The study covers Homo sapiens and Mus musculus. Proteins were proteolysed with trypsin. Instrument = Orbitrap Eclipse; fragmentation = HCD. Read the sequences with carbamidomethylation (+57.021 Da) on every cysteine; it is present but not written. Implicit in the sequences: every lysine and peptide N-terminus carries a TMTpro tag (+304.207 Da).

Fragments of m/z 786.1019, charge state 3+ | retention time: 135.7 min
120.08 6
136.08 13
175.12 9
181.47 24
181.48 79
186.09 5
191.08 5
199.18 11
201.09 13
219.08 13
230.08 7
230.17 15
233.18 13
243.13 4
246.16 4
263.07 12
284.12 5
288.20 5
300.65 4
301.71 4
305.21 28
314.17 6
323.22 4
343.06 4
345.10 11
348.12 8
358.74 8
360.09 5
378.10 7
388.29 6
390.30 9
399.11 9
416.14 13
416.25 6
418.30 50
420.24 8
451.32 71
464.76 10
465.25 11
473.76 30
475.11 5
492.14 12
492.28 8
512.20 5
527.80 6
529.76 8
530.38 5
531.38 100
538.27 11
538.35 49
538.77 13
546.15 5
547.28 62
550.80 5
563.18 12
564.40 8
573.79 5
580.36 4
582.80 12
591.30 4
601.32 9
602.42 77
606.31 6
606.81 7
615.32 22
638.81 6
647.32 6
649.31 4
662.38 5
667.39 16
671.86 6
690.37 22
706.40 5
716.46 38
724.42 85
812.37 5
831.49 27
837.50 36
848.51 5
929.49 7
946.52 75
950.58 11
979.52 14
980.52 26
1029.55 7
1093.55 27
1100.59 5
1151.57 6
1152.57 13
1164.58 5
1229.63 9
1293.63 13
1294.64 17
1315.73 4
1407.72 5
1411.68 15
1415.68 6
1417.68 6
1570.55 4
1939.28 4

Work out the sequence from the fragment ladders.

The neutral mass of the precursor (m/z 786.1019, 3+) is 2355.284 Da.

y ladder (C-terminus first), start = water + proton (19.018):
y1 451.32: +432.30 = K(+304.21)
y2 538.35: +87.03 = S
y3 667.39: +129.04 = E
y4 724.42: +57.03 = G
y5 837.50: +113.08 = L/I
y6 950.58: +113.08 = L/I
From the last y ion to the whole peptide (MH+): 1405.71 = residues not identified by this step

The b series is read from the N-terminus and starts from a proton (1.007):
b1 418.30: +417.29 = L/I with the terminal +304.21
b2 531.38: +113.08 = L/I
b3 602.42: +71.04 = A
b4 716.46: +114.04 = N
b5 831.49: +115.03 = D
b6 946.52: +115.03 = D
b7 1093.55: +147.03 = M(+15.99)
b8 1164.58: +71.03 = A
b9 1293.63: +129.05 = E

Across the two ladders, b 1293.63 to the complement of y 950.58: 113.09 = L/I

Calculated mass 2355.285 Da; matched peptide LIANDDM[+15.9949]AELLLGESK. Note that the steps do not separate L from I.

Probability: 99%
Peak identities: y1 +K = 451.32; y2 +S = 538.35; y3 +E = 667.39; y4 +G = 724.42; y5 +L = 837.50; y6 +L = 950.58; b1 +L = 418.30; b2 +I = 531.38; b3 +A = 602.42; b4 +N = 716.46; b5 +D = 831.49; b6 +D = 946.52; b7 +M[+15.9949] = 1093.55; b8 +A = 1164.58; b9 +E = 1293.63; y4-H2O = 706.40; b6-NH3 = 929.49; b7-CH4SO = 1029.55; b8-CH4SO = 1100.59; b9-CH4SO = 1229.63; a1 = 390.30; internal AN = 186.09; internal M[+15.9949]A-CO = 191.08; internal AE = 201.09; internal M[+15.9949]A = 219.08; internal ND = 230.08; internal EL = 243.13; internal DM[+15.9949] = 263.07; internal AEL = 314.17; internal NDD = 345.10; internal M[+15.9949]AE = 348.12; internal DDM[+15.9949] = 378.10; internal ANDD = 416.14; internal NDDM[+15.9949] = 492.14; cleaved tag = 305.21; b9 13C = 1294.64